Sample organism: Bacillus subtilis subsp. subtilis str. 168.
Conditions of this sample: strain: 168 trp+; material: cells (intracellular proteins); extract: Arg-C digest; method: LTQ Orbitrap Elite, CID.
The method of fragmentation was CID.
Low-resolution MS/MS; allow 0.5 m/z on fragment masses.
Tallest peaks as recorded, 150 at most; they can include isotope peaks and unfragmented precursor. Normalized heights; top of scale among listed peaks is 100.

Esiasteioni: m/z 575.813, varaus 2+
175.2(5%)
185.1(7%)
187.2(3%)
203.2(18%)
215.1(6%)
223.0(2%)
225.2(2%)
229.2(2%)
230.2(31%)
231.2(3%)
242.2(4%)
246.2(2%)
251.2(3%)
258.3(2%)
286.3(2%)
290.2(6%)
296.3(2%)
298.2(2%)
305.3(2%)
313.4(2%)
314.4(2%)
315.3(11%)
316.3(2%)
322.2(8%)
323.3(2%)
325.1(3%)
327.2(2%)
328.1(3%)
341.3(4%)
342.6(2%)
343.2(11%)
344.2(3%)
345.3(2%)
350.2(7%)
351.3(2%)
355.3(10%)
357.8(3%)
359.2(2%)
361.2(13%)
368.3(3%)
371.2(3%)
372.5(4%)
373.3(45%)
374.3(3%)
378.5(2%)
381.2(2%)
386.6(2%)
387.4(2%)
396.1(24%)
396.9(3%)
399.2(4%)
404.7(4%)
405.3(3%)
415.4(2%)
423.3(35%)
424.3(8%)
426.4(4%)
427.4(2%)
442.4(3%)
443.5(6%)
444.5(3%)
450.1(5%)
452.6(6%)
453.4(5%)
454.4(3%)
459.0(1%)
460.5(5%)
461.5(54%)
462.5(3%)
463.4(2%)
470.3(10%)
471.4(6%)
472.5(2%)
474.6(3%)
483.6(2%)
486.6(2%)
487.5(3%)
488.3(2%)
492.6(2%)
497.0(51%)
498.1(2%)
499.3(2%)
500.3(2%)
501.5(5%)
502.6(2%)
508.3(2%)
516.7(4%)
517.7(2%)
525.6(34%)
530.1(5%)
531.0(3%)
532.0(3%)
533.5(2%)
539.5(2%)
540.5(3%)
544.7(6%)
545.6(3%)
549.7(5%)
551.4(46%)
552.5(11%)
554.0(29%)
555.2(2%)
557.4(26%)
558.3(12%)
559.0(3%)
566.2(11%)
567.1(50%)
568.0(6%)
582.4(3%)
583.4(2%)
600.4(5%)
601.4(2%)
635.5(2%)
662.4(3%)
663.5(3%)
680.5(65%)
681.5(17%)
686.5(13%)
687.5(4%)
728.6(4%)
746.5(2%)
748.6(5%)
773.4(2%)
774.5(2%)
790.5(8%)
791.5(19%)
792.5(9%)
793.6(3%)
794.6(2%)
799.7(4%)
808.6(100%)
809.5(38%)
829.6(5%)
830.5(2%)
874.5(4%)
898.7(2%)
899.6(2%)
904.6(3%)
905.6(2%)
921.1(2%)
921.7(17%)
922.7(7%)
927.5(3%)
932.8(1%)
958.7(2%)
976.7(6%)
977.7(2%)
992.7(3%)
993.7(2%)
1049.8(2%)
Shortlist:
- TGAIQEKTFR (99%)
Modifications: none
Formula: C50H83N15O16
Calculated mass: 1149.6142 Da
Bond coverage: 9 of 9
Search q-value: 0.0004
Protein match: Elongation factor P (efp, P49778)
Residues: 46-55
Neutral mass: 1149.611 Da
Fragment annotation: 175.2 (y1), 230.2 (b3), 315.3 (a4), 322.2 (y2), 343.2 (b4), 423.3 (y3), 424.3 (y3 isotope), 461.5 (y7++), 497.0 (y8++), 525.6 (y9++), 551.4 (y4), 552.5 (y4 isotope), 567.1 (parent-H2O++), 582.4 (b6-H2O), 600.4 (b6), 601.4 (b6 isotope), 662.4 (y5-H2O), 680.5 (y5), 681.5 (y5 isotope), 728.6 (b7), 790.5 (y6-H2O), 791.5 (y6-NH3), 792.5 (y6-NH3 isotope), 808.6 (y6), 809.5 (y6 isotope), 829.6 (b8), 830.5 (b8 isotope), 904.6 (y7-NH3), 905.6 (y7-NH3 isotope), 921.7 (y7), 922.7 (y7 isotope)